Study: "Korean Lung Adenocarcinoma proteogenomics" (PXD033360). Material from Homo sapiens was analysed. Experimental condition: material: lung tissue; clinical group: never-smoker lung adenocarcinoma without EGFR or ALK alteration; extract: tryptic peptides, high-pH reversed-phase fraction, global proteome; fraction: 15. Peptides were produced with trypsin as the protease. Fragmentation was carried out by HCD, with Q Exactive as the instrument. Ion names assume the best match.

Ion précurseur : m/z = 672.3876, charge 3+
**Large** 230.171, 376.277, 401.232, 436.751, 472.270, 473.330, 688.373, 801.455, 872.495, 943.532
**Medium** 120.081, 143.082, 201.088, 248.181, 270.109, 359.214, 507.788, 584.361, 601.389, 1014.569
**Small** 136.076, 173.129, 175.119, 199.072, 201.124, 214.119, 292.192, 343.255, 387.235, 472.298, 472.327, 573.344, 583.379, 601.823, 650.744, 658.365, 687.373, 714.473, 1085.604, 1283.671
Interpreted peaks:
y2	473.330
b4	688.373
b5	801.455
y1	376.277
b6	872.495
cleaved tag	230.171
b7	943.532
y3-NH3	584.361
b8	1014.569
y3	601.389
b1	359.214
int(AA)	143.082
int(AE)	201.088
y3-H2O	583.379
int(SL-CO)	173.129
b9	1085.604
int(SL)	201.124
b3	573.344
b2	472.298
b11-H2O	1283.671
y4	714.473
int(AAA)	214.119
ID: (tmt)-EITDIAAAAESLQPK(tmt) (0.99)
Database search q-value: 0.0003
Protein match: Helicase SRCAP (SRCAP, Q6ZRS2)
Protein positions: 583-597
Organism: Homo sapiens
Measured neutral mass: 2014.141 Da